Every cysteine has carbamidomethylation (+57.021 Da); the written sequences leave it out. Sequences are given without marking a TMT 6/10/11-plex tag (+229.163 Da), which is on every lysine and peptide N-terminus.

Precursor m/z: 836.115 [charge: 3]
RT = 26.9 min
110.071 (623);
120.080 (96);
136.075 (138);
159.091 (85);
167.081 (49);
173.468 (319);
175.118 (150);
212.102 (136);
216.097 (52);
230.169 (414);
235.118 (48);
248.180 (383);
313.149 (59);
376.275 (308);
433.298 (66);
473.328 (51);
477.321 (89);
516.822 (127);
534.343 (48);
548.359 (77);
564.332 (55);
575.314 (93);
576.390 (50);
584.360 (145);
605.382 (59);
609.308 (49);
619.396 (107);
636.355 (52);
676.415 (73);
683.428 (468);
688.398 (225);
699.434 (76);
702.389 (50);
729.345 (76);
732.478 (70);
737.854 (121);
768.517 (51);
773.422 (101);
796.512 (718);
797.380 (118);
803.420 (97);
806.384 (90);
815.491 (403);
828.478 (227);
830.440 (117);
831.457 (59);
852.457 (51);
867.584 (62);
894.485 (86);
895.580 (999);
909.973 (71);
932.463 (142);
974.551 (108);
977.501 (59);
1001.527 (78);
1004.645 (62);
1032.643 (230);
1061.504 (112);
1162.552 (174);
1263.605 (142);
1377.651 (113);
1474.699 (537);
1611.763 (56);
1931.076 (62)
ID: GPLSVLVHPNTTEEDISIAER (confidence 98%)
Monoisotopic mass: 2505.3278 Da | Intensity explained: 66% | Bonds covered: 14 of 20 | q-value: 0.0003 | Precursor neutral mass: 2505.323 Da
Peak identities:
- 175.118: y_1
- 575.314: y_5
- 688.398: y_6
- 803.420: y_7
- 932.463: y_8
- 1061.504: y_9
- 1162.552: y_10
- 1263.605: y_11
- 1377.651: y_12
- 1474.699: y_13
- 737.854: y_13^2
- 1611.763: y_14
- 806.384: y_14^2
- 584.360: b_4
- 683.428: b_5
- 796.512: b_6
- 895.580: b_7
- 1032.643: b_8
- 516.822: b_8^2
- 852.457: b_14^2
- 909.973: b_15^2
- 729.345: y_13-17^2
- 797.380: y_14-18^2
- 1001.527: b_17-17^2
- 768.517: a_6
- 867.584: a_7
- 1004.645: a_8
- 830.440: prec-17^3
- 212.102: int PN
- 216.097: int NT
- 235.118: int HP
- 313.149: int PNT
- 110.071: immonium H
- 230.169: intact tag

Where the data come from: The sample analysed here came from Thermochaetoides thermophila. The sample: strain: CGMCC 3.17990; material: mycelium; medium: CCM medium; time: 3 days growth; temperature: 30, 50 and 55 °C mixed in one TMT set; fraction: 12. Digestion: trypsin. Fragmentation: HCD; instrument: Q Exactive Plus.